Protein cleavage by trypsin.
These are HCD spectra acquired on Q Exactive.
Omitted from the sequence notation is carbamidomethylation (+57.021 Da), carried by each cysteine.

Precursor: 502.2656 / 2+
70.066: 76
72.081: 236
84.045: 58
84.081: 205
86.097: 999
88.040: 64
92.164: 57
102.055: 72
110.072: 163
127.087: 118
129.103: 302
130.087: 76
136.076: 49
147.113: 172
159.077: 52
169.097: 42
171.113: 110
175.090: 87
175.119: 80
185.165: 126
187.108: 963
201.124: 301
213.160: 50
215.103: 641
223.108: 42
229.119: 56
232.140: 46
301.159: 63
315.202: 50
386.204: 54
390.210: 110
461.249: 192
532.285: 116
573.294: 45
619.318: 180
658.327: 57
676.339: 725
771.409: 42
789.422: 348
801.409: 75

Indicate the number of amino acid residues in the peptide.
The peptide has 11 residues.

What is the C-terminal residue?
Arginine (R).

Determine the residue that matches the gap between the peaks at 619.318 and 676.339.
For a gap of 57.021, the match is glycine (G), with residue mass 57.021.

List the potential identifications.
1. DVLGSAASGAR - 99%

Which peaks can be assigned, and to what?
  86.097 imm L/I
  187.108 a2
  676.339 y8
  215.103 b2
  789.422 y9
  72.081 imm V
  461.249 y5
  619.318 y7
  185.165 VL-CO internal
  532.285 y6
  390.210 y4
  171.113 LG internal
  175.119 y1
  88.040 a1
  301.159 y7-H2O²⁺
  658.327 y8-H2O
  159.077 SA internal
  213.160 VL internal
  771.409 y9-H2O